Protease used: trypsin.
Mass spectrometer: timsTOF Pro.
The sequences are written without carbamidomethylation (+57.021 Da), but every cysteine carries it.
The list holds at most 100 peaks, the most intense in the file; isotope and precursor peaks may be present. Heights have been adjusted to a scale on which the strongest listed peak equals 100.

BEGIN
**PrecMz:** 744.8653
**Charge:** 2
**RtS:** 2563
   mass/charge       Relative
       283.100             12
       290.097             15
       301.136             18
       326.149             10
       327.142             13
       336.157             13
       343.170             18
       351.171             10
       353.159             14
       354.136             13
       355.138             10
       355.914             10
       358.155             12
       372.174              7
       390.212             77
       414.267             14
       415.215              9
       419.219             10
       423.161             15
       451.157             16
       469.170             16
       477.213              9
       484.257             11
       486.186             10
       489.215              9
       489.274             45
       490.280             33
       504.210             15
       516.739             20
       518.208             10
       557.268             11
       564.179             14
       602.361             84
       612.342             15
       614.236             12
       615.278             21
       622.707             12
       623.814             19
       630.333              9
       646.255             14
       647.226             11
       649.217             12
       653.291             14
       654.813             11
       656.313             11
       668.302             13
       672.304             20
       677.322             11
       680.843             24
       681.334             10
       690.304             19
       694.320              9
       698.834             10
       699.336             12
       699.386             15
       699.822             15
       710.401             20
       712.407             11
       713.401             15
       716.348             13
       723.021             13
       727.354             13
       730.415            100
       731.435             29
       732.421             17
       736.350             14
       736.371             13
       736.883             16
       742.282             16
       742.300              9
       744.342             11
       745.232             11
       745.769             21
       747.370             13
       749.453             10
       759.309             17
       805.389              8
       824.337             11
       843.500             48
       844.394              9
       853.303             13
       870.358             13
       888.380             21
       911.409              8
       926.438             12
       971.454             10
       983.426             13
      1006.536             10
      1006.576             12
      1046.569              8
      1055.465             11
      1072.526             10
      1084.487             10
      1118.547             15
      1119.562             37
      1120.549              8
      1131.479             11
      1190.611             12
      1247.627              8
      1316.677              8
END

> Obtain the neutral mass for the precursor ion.
Evaluating 2 × (m/z − 1.00728) gives 1487.716 Da.

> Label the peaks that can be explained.
390.212 y3 | 489.274 y4 | 602.361 y5 | 730.415 y6 | 843.500 y7 | 1118.547 y9 | 623.814 y11²⁺ | 680.843 y12²⁺ | 716.348 y13²⁺ | 486.186 b6 | 759.309 b8 | 712.407 y6-H2O | 713.401 y6-NH3 | 283.100 b4-NH3 | 353.159 b5-H2O | 354.136 b5-NH3 | 469.170 b6-NH3 | 742.282 b8-NH3 | 870.358 b9-NH3 | 983.426 b10-NH3 | 736.350 precursor-NH3²⁺

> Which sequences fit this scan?
GANGADCLQIVNTR
How sure: 99%
Alternative assignments: none

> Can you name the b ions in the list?
b6 and b8.

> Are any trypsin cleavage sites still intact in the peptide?
None present.